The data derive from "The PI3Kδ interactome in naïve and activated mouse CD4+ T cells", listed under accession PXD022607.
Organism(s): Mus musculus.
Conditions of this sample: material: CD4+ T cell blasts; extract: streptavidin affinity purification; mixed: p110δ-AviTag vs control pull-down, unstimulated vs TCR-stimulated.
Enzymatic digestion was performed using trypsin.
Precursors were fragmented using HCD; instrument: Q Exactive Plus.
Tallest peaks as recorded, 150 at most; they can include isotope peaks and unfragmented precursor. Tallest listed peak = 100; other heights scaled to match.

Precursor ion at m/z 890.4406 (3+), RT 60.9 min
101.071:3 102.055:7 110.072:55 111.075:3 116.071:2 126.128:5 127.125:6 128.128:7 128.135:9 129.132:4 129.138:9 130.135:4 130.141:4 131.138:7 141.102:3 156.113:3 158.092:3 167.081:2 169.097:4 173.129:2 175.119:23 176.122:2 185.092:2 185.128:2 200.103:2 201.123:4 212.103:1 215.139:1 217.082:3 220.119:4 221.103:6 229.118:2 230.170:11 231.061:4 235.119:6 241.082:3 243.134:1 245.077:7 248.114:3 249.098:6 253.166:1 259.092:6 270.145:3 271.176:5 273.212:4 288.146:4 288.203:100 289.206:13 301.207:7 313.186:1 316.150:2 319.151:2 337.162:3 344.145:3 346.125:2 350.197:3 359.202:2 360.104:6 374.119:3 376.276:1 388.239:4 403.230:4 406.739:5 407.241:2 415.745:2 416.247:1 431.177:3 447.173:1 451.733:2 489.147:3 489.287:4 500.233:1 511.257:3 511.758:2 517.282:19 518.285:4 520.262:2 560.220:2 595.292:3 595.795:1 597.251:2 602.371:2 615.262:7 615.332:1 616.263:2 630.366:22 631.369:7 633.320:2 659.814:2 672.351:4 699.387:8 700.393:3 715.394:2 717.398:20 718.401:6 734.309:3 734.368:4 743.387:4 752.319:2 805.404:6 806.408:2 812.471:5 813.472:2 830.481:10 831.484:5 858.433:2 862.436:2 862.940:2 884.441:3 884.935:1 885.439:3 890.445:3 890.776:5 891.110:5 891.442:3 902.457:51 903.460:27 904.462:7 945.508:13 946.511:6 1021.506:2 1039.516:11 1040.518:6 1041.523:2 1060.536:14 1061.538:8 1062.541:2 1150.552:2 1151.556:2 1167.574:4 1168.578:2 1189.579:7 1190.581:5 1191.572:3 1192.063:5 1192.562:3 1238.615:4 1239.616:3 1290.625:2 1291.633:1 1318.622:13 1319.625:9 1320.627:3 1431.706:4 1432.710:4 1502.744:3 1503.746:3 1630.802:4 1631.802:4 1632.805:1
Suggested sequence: [+229.1629]-ASEISIDDEELAQHPATTEDIR
Reliability: near certain, 99%
Mods: a TMT 6/10/11-plex tag on the N-terminus
Precursor mass error: -1.2 ppm
Cleavages seen: 20 of 21
Source protein: pre-rRNA 2'-O-ribose RNA methyltransferase FTSJ3 (Ftsj3, Q9DBE9)
Order not shown by the fragments: T18-E19
Peak annotations: imm Q (101.071); imm E (102.055); imm H (110.072); imm H M+1 (111.075); tag reporter (126.128); tag reporter (127.125); tag reporter (128.128); tag reporter (128.135); tag reporter (129.132); tag reporter (129.138); tag reporter (130.135); tag reporter (130.141); tag reporter (131.138); PA-CO internal (141.102); y(1)-NH3 (158.092); PA internal (169.097); IS-CO internal (173.129); y(1) (175.119); y(1) M+1 (176.122); LA internal (185.128); AQ internal (200.103); IS internal (201.123); EI-CO internal (215.139); SE internal (217.082); ID internal (229.118); tag ion (230.170); DD internal (231.061); HP internal (235.119); EE-H2O internal (241.082); EI internal (243.134); DE internal (245.077); EE internal (259.092); PAT internal (270.145); y(2)-NH3 (271.176); a(1) (273.212); y(2) (288.203); y(2) M+1 (289.206); b(1) (301.207); LAQ internal (313.186); SID internal (316.150); AQH internal (337.162); IDD internal (344.145); TED internal (346.125); DDE internal (360.104); DEE internal (374.119); b(2) (388.239); y(3) (403.230); SIDD internal (431.177); TTED internal (447.173); y(8) 2+ (451.733); DDEE internal (489.147); a(3) (489.287); PATTE internal (500.233); y(9)-H2O 2+ (511.257); y(9)-H2O 2+ M+1 (511.758); b(3) (517.282); b(3) M+1 (518.285); y(9) 2+ (520.262); a(4) (602.371); PATTED internal (615.262); PATTED internal M+1 (616.263); b(4) (630.366); b(4) M+1 (631.369); y(5) (633.320); b(5)-H2O (699.387); b(5)-H2O M+1 (700.393); b(5) (717.398); b(5) M+1 (718.401); y(6) (734.368); y(7) (805.404); y(7) M+1 (806.408); b(6)-H2O (812.471); b(6)-H2O M+1 (813.472); b(6) (830.481); b(6) M+1 (831.484); b(14) 2+ (884.441); parent 3+ (890.445); parent 3+ M+1 (890.776); parent 3+ M+2 (891.110); parent 3+ M+3 (891.442); y(8) (902.457); y(8) M+1 (903.460); y(8) M+2 (904.462); b(7) (945.508); b(7) M+1 (946.511); y(9)-H2O (1021.506); y(9) (1039.516); y(9) M+1 (1040.518); y(9) M+2 (1041.523); b(8) (1060.536); b(8) M+1 (1061.538); b(8) M+2 (1062.541); y(10)-NH3 (1150.552); y(10)-NH3 M+1 (1151.556); y(10) (1167.574); y(10) M+1 (1168.578); b(9) (1189.579); b(9) M+1 (1190.581); y(11) (1238.615); y(11) M+1 (1239.616); a(10) (1290.625); a(10) M+1 (1291.633); b(10) (1318.622); b(10) M+1 (1319.625); b(10) M+2 (1320.627); b(11) (1431.706); b(11) M+1 (1432.710); b(12) (1502.744); b(12) M+1 (1503.746); b(13) (1630.802); b(13) M+1 (1631.802); b(13) M+2 (1632.805)